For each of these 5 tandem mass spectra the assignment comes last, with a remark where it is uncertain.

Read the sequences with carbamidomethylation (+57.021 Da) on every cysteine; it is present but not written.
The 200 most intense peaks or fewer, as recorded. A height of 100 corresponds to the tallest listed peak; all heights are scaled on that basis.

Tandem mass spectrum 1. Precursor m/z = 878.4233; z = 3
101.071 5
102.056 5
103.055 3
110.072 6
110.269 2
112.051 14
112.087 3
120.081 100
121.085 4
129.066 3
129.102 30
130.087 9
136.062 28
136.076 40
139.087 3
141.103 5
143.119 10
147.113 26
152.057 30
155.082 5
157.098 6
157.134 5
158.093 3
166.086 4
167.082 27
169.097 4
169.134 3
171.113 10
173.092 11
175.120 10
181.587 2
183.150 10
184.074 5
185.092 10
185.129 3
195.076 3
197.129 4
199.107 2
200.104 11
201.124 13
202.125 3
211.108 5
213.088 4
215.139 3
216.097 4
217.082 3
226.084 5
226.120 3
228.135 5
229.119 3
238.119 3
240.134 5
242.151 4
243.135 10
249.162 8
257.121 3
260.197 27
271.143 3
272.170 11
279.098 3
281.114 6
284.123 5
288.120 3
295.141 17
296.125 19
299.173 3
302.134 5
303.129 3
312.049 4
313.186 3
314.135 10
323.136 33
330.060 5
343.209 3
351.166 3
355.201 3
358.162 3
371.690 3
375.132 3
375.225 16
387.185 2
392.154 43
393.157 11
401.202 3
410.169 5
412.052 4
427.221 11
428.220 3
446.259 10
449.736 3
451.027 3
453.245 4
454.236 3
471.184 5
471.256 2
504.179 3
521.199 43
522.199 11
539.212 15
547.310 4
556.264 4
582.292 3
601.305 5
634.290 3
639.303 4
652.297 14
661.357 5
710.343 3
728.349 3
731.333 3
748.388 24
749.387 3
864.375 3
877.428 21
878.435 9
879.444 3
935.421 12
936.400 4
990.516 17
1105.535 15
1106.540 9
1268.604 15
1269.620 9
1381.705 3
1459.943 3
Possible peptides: unknown

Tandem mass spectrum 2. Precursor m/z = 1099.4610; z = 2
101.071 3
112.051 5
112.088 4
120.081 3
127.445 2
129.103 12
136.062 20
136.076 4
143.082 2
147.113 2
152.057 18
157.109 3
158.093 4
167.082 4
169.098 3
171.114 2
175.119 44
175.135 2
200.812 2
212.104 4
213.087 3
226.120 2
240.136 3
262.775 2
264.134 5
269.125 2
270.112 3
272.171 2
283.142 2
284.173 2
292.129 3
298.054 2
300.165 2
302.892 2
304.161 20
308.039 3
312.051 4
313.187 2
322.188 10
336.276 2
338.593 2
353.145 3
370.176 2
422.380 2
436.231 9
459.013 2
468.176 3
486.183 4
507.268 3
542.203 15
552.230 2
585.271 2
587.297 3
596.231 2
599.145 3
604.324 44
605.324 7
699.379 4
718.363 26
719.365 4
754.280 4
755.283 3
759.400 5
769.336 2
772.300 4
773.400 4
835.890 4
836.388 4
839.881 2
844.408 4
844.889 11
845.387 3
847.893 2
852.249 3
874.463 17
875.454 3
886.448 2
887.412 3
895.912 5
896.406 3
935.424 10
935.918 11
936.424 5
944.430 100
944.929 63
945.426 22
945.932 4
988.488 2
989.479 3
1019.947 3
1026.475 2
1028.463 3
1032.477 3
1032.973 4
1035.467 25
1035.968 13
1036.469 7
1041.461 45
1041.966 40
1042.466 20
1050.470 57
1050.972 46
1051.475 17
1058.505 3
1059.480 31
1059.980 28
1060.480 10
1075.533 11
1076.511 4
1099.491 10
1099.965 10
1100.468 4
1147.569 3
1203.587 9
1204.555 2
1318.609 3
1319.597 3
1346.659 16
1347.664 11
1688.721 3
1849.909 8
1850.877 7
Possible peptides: none found

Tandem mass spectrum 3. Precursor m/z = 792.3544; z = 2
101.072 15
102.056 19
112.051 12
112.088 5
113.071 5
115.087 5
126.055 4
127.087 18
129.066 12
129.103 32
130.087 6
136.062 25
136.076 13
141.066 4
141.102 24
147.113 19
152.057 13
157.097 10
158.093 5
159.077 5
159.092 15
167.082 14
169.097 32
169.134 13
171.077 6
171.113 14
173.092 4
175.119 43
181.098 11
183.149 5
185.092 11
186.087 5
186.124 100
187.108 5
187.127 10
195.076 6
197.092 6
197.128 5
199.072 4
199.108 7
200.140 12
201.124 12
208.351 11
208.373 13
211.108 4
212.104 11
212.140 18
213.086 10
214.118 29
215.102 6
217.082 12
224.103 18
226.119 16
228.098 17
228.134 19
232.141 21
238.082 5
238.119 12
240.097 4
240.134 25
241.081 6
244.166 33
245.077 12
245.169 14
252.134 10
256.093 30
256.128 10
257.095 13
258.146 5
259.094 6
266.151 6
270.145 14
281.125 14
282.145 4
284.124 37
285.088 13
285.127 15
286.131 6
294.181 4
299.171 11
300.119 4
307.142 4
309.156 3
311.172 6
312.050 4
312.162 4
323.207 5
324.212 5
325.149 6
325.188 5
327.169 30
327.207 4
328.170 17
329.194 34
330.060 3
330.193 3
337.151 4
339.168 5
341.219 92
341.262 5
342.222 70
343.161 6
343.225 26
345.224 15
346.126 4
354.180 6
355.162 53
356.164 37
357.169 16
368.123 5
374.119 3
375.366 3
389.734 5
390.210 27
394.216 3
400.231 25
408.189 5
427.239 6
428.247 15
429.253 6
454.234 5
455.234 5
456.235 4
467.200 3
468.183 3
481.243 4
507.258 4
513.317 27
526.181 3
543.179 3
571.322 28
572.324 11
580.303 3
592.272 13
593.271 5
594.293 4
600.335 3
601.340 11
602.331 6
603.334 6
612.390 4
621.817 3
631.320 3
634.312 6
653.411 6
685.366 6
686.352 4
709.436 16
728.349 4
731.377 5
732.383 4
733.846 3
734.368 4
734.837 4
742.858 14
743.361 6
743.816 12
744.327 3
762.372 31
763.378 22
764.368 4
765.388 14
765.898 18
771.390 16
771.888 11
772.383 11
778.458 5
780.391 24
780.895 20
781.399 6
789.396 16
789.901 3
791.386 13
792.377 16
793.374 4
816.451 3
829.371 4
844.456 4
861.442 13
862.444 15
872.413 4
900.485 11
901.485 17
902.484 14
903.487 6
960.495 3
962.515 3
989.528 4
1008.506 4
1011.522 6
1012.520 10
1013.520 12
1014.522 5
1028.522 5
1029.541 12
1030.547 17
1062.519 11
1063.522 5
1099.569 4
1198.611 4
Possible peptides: unassigned

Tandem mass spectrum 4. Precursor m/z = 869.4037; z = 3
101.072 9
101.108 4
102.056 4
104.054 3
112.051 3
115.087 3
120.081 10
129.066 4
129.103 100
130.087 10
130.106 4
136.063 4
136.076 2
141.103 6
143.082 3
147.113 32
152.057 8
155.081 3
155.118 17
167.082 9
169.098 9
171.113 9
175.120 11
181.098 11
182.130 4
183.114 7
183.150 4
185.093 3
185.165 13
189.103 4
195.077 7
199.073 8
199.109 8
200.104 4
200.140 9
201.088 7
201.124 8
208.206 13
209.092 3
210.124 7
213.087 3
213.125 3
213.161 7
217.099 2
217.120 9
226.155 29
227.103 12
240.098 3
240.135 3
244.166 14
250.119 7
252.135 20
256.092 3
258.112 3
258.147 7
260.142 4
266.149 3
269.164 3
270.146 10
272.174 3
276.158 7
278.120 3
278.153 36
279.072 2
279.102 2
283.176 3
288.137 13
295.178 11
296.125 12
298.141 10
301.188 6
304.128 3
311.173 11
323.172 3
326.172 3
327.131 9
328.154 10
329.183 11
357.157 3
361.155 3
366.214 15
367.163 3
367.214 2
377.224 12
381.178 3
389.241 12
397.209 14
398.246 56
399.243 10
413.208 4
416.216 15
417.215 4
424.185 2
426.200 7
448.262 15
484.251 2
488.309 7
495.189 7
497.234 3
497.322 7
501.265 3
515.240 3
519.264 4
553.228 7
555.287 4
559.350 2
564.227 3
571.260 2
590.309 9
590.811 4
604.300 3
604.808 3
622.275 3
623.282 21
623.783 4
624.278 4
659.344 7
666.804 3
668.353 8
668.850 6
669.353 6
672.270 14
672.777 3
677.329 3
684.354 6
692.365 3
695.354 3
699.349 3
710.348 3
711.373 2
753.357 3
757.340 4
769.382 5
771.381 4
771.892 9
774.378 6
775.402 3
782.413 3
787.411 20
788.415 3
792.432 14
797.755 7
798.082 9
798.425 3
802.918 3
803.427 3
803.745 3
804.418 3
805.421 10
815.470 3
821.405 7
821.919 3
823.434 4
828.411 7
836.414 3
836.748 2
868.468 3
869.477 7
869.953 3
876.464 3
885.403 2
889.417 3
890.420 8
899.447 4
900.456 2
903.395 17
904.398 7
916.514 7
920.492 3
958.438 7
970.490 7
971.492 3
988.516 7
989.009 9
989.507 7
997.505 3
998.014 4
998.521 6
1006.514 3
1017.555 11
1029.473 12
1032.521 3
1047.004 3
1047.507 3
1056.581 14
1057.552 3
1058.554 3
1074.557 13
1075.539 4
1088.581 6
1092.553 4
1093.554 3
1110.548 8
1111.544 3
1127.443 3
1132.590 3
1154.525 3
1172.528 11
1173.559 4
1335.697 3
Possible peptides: unknown

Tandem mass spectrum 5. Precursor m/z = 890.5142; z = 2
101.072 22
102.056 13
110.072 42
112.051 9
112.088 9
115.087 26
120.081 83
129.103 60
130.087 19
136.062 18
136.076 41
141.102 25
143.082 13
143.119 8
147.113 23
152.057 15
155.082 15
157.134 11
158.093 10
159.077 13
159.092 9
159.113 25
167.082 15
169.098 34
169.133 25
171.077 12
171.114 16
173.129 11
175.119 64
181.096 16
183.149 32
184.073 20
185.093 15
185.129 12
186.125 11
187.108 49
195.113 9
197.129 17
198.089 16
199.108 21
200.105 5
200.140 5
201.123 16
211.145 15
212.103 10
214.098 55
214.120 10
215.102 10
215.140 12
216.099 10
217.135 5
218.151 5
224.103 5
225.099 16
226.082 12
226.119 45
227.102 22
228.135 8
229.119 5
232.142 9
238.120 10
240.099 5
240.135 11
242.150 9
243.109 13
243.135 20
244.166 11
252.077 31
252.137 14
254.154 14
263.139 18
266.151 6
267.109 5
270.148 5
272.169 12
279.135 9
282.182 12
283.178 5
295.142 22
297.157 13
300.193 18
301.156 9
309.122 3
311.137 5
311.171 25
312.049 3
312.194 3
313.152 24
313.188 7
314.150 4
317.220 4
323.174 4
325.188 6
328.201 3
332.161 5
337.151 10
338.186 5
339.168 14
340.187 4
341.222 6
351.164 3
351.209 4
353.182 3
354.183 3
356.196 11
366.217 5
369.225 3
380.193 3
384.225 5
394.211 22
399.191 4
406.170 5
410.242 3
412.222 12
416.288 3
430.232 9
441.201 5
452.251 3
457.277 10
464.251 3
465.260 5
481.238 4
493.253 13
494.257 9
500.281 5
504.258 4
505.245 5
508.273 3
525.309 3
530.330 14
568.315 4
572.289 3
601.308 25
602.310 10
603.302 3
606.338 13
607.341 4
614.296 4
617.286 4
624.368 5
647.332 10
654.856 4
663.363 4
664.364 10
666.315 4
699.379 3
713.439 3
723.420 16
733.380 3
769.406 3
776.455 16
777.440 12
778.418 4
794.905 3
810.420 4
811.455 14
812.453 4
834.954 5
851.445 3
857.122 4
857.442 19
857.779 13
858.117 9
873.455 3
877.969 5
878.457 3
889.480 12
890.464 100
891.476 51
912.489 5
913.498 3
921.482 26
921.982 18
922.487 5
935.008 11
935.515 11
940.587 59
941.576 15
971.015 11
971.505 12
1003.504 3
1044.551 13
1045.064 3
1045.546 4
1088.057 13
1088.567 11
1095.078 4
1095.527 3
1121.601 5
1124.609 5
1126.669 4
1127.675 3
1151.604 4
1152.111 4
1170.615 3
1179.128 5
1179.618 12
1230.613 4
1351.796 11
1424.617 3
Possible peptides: no confident match

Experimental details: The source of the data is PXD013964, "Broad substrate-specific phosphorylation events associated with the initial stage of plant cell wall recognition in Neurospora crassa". Derived from Neurospora crassa. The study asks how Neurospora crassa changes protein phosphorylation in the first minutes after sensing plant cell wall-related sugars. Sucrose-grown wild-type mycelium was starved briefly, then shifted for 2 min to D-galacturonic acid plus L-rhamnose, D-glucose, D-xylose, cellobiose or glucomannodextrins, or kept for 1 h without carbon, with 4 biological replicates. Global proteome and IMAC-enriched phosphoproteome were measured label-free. The proteins had been digested by trypsin. Mass spectrometer used: Q Exactive.